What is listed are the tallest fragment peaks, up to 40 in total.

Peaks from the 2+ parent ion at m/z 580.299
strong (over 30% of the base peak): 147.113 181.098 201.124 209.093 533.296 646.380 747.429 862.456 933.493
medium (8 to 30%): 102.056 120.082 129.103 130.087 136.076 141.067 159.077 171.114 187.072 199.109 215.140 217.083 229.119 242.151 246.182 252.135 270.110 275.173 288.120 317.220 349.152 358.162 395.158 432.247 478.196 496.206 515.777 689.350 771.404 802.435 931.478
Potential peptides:
- EPADTITDAVK [99%]
Modified residues: none; Calculated monoisotopic mass: 1158.5768 Da; Intensity explained: 61%; Backbone bonds with an ion: 10 of 10; Species: Homo sapiens; Order taken from the database: none
Fragment matches:
147.113 → y_1
246.182 → y_2
317.220 → y_3
432.247 → y_4
533.296 → y_5
646.380 → y_6
747.429 → y_7
862.456 → y_8
933.493 → y_9
515.777 → y_10++
129.103 → y_1-H2O
130.087 → y_1-NH3
209.093 → b_2-H2O
395.158 → b_4-H2O
496.206 → b_5-H2O
102.056 → a_1
199.109 → a_2
159.077 → AD-CO internal
171.114 → AV internal
187.072 → AD internal
215.140 → TI internal
217.083 → DT internal
270.110 → ADT-H2O internal
288.120 → ADT internal

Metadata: Taxon: Homo sapiens. The fragments were produced by HCD.